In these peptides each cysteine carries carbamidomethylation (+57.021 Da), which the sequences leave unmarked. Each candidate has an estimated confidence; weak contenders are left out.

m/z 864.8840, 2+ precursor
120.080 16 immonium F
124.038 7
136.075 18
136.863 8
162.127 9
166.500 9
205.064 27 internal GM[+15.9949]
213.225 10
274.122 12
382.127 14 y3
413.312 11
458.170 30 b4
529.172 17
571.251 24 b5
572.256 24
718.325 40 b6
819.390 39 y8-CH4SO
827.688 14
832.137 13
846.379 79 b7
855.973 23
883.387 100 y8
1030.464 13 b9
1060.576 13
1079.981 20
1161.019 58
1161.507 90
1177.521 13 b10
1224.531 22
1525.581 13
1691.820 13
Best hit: CPEALFQPSFLGM[+15.9949]ES
Probability correct: 99%
Modified residues: oxidation on M13 | Elemental formula: C76H113N17O25S2 | Precursor mass error: -0.0 ppm | Intensity explained: 49% | Backbone bonds with an ion: 7 of 14 | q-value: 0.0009 | Neutral mass: 1727.753 Da

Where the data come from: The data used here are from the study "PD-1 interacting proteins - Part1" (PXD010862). The sample derives from Mus musculus. Digestion protease: trypsin. Spectra from Orbitrap Fusion Lumos. Charge deconvolution was applied to those fragments whose charge was readable.